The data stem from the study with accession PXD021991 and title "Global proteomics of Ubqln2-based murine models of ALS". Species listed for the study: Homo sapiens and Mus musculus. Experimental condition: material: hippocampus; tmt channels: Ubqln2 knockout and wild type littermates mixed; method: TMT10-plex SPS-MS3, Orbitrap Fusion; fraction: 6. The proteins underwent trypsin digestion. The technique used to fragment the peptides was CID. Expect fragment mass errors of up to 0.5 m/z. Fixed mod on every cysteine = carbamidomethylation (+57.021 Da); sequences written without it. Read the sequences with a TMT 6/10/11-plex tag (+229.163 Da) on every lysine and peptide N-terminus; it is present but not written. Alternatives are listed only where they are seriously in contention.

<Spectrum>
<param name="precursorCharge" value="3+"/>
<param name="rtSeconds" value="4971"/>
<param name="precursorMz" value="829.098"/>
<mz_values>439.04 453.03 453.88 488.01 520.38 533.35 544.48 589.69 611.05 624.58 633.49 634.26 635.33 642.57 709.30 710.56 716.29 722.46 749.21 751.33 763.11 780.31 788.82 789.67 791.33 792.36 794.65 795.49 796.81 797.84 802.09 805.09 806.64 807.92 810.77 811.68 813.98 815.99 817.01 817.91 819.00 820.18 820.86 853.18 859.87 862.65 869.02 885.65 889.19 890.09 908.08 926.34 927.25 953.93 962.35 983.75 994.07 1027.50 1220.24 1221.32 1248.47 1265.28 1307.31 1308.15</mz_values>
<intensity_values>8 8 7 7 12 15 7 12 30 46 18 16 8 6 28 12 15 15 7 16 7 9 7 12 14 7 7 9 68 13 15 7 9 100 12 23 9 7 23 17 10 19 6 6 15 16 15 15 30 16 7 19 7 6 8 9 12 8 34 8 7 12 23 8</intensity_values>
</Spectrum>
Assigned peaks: 624.58 = b9-H2O²⁺ or b9-NH3²⁺; 1220.24 = y10; 889.19 = y15²⁺; 611.05 = y10²⁺; 709.30 = b4; 1307.31 = y11; 926.34 = b15²⁺; 820.18 = y6; 633.49 = b9²⁺; 859.87 = b14-H2O²⁺; 533.35 = b7²⁺; 869.02 = b14²⁺; 589.69 = b8²⁺; 1265.28 = b9; 994.07 = y8; 710.56 = y12²⁺; 789.67 = b12²⁺; 983.75 = b16²⁺; 1308.15 = y11 13C; 1221.32 = y10 13C; 1248.47 = b9-NH3; 749.21 = y5
Candidates:
1. LQTHPVCLSPESSADNSGK (0.99)
PTMs: only the fixed ones
Matched intensity: 40%
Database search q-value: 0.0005
Protein match: Inositol-trisphosphate 3-kinase C (Itpkc, Q7TS72)
Protein's organism: Mus musculus
Precursor neutral mass: 2484.272 Da